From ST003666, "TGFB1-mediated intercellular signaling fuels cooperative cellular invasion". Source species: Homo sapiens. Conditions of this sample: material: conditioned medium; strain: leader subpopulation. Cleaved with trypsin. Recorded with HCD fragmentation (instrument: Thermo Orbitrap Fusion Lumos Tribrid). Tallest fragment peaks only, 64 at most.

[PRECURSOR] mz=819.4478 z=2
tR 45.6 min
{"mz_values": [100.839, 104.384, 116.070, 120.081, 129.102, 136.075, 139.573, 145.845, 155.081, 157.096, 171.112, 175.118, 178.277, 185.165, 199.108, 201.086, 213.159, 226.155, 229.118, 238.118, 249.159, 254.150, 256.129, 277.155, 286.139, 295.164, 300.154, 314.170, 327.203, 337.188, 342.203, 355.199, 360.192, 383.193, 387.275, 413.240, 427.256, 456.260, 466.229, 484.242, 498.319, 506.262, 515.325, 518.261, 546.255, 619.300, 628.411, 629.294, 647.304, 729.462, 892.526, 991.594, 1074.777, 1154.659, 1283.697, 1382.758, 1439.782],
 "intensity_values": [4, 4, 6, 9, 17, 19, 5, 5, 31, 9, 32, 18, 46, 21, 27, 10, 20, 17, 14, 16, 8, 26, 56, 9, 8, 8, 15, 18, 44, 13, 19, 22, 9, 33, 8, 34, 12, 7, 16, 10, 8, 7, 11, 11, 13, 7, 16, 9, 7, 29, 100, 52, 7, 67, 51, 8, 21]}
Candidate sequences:
1) TPGVEYVYTIQVLR 0.99
PTMs: none | Intensity explained: 76% | Bond coverage: 11 of 13 | Protein match: Fibronectin (FN1, P02751) | Organism: Homo sapiens | Measured neutral mass: 1636.881 Da | Residues whose order the peaks leave open: T1-P2, V12-L13
Peak identities: internal GV-CO at 129.10; immonium Y at 136.08; internal PG at 155.08; internal GV at 157.10; a2 at 171.11; y1 at 175.12; internal VL-CO at 185.17; b2 at 199.11; internal VL at 213.16; internal VE at 229.12; b3-H2O at 238.12; internal PGV at 254.15; b3 at 256.13; internal GVE at 286.14; a4 at 327.20; b4-H2O at 337.19; b4 at 355.20; internal PGVE at 383.19; y3 at 387.28; b5-H2O at 466.23; b5 at 484.24; internal YTIQ at 506.26; y4 at 515.33; internal PGVEY at 546.26; y5 at 628.41; b6-H2O at 629.29; b6 at 647.30; y6 at 729.46; y7 at 892.53; y8 at 991.59; y9 at 1154.66; y10 at 1283.70; y11 at 1382.76; y12 at 1439.78